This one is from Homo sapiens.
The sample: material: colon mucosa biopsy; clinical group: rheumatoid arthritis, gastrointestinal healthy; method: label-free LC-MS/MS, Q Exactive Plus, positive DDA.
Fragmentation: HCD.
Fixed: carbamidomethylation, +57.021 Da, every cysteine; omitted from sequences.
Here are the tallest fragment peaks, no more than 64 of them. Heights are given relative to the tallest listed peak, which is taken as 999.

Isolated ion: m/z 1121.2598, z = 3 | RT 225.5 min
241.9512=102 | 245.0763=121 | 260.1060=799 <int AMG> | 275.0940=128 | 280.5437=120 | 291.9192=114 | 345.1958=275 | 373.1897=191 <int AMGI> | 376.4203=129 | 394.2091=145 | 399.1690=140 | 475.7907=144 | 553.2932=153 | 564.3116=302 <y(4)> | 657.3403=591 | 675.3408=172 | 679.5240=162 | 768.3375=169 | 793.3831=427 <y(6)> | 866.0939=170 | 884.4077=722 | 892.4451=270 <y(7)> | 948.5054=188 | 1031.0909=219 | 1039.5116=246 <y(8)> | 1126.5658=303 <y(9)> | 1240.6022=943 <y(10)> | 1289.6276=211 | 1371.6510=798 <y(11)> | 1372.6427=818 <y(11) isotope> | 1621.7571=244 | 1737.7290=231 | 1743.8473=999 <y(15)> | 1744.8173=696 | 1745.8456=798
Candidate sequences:
1. KVLKQVHPDTGISSKAMGIMNSFVNDIFER - fairly confident
PTMs: none; Theoretical neutral mass: 3360.7323 Da; Precursor mass error: +7.5 ppm; Bond coverage: 8 of 29; Precursor neutral mass: 3360.758 Da; Order taken from the database: K1-K15, A16-I19, N25-D26, I27-R30